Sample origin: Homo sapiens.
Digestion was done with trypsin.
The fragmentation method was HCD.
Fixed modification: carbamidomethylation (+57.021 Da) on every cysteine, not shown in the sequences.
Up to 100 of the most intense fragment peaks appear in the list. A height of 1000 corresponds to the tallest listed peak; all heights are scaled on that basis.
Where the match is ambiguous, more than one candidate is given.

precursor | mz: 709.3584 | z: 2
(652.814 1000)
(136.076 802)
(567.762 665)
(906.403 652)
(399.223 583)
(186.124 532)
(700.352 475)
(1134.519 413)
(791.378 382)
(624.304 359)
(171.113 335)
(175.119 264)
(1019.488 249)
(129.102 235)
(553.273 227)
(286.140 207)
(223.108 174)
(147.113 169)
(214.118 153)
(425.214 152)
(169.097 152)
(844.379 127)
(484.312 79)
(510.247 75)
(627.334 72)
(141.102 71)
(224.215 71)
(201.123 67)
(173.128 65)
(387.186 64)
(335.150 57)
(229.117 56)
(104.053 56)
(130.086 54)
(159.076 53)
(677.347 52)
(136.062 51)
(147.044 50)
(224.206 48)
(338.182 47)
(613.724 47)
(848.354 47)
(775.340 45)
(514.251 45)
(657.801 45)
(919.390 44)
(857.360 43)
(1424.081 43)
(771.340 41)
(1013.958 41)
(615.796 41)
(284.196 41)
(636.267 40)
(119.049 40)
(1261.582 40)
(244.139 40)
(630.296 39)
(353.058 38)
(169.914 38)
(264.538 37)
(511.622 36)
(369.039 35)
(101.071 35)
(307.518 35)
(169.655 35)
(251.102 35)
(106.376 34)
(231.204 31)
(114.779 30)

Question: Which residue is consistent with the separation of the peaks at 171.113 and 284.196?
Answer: Measured gap 113.083 versus residue mass 113.084: a match to leucine or isoleucine (L/I).

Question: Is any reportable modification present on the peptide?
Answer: No, none.

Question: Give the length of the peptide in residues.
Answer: Residue count: 12.

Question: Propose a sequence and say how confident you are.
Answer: IGIDIDHTQSYR, almost certain, 99%

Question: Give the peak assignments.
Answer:
ion	m/z
imm. Q	101.07
imm. Y	136.08
b2	171.11
y1	175.12
internal ID-28	201.12
internal SY-28	223.11
internal ID	229.12
internal SY	251.10
b3	284.20
internal GID	286.14
y2	338.18
y6-18^2	387.19
b4	399.22
y3	425.21
y8^2	510.25
y4	553.27
y9^2	567.76
y10-17^2	615.80
y10^2	624.30
b6	627.33
y11^2	652.81
precursor-18^2	700.35
y6	791.38
y7	906.40
y8	1019.49
y9	1134.52

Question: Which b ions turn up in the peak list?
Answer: b2, b3, b4 and b6.

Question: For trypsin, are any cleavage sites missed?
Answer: None present.

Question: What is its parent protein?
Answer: Msx2-interacting protein (SPEN, Q96T58), residues 1159 to 1170.